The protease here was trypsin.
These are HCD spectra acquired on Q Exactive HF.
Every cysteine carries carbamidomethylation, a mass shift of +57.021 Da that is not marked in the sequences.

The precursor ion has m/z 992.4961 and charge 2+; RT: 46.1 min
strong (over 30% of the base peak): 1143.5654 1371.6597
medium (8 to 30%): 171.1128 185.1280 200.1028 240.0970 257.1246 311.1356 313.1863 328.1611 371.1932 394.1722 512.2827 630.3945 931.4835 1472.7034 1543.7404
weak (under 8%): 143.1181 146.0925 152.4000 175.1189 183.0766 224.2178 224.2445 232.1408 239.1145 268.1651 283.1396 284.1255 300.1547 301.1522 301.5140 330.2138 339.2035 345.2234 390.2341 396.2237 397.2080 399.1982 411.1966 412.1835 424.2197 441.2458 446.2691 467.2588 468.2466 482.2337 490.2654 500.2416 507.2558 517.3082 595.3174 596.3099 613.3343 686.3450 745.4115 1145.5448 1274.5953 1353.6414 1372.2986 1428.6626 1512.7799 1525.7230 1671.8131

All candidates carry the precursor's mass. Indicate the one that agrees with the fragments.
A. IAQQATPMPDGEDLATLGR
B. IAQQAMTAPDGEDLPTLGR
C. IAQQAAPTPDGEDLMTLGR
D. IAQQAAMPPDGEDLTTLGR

IAQQATPMPDGEDLATLGR (A).

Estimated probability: 99%
Identified fragments:
143.1181,internal LG-CO
171.1128,internal LG
175.1189,y1
185.1280,b2
200.1028,internal AQ
232.1408,y2
257.1246,internal QQ
283.1396,internal QAT-H2O
300.1547,internal DLA
301.1522,internal QAT
313.1863,b3
328.1611,internal AQQ
345.2234,y3
399.1982,internal AQQA
424.2197,b4-NH3
441.2458,b4
446.2691,y4
512.2827,b5
517.3082,y5
595.3174,b6-H2O
596.3099,b6-NH3
613.3343,b6
630.3945,y6
745.4115,y7
931.4835,y9
1143.5654,y11
1274.5953,y12
1353.6414,y13-H2O
1371.6597,y13
1472.7034,y14
1525.7230,y15-H2O
1543.7404,y15
1671.8131,y16